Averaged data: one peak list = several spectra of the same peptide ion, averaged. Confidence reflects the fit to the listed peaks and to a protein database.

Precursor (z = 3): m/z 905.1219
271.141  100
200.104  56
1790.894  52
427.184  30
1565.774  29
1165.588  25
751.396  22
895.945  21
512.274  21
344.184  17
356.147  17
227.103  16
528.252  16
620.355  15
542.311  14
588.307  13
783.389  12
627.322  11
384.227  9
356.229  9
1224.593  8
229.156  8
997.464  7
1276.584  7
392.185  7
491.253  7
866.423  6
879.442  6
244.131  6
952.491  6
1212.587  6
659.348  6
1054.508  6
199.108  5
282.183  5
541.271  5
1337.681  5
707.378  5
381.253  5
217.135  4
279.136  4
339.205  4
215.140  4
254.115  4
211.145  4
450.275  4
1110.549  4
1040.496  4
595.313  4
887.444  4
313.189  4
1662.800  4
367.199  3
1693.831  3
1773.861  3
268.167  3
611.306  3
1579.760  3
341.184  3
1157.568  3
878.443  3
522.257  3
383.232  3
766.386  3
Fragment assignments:
b3 271.141
b2 200.104
y15 1790.894
int(PEEA) 427.184
y13 1565.774
y6 751.396
y15^2+ 895.945
int(PEE) 356.147
int(PE) 227.103
y5 620.355
y13^2+ 783.389
b4 384.227
a4 356.229
y10 1224.593
y8 997.464
y7 866.423
y16^2+ 952.491
int(PE-CO) 199.108
int(ALP) 282.183
y11 1337.681
int(LPQ) 339.205
b3-NH3 254.115
int(LP) 211.145
y9 1110.549
int(QAL) 313.189
b4-NH3 367.199
y14 1693.831
y15-NH3 1773.861
Best candidate: AQALPEEALPQPMLNLMDMPGYRK (99%)
Modified residues: none | Molecular formula: C119H193N31O35S3 | Calculated monoisotopic mass: 2712.3438 Da

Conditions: The sample was taken from Escherichia coli. Frag. method: HCD.